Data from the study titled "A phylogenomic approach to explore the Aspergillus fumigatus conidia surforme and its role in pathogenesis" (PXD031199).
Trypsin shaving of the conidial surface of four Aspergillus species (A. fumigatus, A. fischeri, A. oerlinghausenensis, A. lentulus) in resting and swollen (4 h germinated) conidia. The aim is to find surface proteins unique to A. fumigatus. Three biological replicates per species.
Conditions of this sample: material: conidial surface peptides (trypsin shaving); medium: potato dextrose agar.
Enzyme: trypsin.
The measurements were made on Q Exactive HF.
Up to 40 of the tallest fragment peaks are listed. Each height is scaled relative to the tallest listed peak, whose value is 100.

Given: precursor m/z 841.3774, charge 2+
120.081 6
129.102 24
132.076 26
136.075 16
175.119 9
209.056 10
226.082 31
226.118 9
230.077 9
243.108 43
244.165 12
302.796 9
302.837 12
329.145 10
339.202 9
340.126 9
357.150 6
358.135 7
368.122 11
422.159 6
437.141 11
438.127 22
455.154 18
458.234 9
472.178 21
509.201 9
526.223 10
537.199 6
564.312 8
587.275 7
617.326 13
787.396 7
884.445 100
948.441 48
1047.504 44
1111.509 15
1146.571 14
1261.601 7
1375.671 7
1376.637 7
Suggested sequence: NQNDVYPSLEEM[Oxidation]AR, probability 0.90
Molecular formula: C69H108N20O27S; Monoisotopic mass: 1680.7413 Da; Error: -0.7 ppm; Explained intensity: 64%; Cleavages seen: 6 of 13; Precursor neutral mass: 1680.740 Da; Stretches of unproven order: N1-Q2, P7-A13
Marked peaks:
y8-CH4SO	884.445
y8	948.441
y9-CH4SO	1047.504
b2	243.108
b2-NH3	226.082
b4	472.178
b4-NH3	455.154
immonium Y	136.075
y9	1111.509
y10-CH4SO	1146.571
internal-NDV	329.145
b3-NH3	340.126
y1	175.119
y4-CH4SO	458.234
y11-CH4SO	1261.601
internal-QND	358.135
y7-CH4SO	787.396
y5-CH4SO	587.275
b3	357.150